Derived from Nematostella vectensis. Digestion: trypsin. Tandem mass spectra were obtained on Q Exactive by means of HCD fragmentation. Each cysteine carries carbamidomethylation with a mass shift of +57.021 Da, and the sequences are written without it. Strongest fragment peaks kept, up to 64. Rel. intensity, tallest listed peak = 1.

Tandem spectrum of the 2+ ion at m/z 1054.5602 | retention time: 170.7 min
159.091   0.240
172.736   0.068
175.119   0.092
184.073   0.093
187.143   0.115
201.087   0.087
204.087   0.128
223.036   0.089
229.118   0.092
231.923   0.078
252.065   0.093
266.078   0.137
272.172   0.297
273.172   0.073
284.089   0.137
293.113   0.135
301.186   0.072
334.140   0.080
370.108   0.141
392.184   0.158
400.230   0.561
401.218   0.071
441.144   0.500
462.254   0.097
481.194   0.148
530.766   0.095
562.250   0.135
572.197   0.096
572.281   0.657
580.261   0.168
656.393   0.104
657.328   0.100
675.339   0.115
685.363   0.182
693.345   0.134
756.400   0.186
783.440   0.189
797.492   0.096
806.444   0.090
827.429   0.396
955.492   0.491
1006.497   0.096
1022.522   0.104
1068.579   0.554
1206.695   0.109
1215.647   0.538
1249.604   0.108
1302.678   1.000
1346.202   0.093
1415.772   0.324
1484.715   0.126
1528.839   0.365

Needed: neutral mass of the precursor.
The calculation (m/z − 1.00728) × 2 returns 2107.106 Da.

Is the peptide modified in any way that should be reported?
Negative.

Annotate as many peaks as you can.
175.119,y1
229.118,int. EV
272.172,y2
293.113,int. YE
334.140,b3-H2O
392.184,int. YEV
400.230,y3
481.194,b4
562.250,b5-H2O
572.281,y5
580.261,b5
675.339,b6-H2O
685.363,y6
693.345,b6
756.400,y7
827.429,y8
955.492,y9
1022.522,b9-H2O
1068.579,y10
1215.647,y11
1302.678,y12
1415.772,y13
1528.839,y14

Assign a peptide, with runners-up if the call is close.
STYEVLLSFIQAAIGDQPR
Match confidence: firm, 99%